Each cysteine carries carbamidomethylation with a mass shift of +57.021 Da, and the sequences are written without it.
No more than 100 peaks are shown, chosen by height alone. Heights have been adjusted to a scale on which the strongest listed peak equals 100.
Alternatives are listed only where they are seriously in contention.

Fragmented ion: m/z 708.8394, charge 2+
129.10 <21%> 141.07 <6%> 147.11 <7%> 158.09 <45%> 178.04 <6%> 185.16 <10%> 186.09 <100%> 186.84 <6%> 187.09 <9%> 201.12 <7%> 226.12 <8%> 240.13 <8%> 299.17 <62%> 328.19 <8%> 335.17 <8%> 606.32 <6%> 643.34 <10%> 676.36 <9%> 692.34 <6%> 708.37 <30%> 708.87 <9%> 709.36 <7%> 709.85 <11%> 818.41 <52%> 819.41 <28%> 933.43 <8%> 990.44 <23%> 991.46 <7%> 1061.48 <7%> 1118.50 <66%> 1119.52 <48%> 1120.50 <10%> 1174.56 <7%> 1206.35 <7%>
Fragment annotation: 129.10 = y1-H2O; 147.11 = y1; 158.09 = a2; 186.09 = b2; 187.09 = b2 M+1; 201.12 = internal SI; 299.17 = b3; 335.17 = y3; 606.32 = y6; 818.41 = y8; 819.41 = y8 M+1; 933.43 = y9; 990.44 = y10; 1061.48 = y11; 1118.50 = y12; 1119.52 = y12 M+1
Best hit: NAIGAGDPDASIGMK
Assignment confidence: 99%
Modified residues: none | Precursor error: -5.1 ppm | Bond coverage: 9 of 14 | Protein match: Mitochondrial carrier protein (THAPSDRAFT_21069, B8BSF4) | Neutral mass: 1415.664 Da

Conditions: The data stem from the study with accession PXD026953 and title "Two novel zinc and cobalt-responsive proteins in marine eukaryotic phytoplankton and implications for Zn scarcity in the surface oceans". Sample details: organism: Thalassiosira pseudonana; strain: CCMP1335; material: whole cells; treatment: zinc added (no cobalt); time: log phase; medium: EDTA-buffered trace metal seawater medium. Digestion enzyme: trypsin. Mass spectrometer: Q Exactive.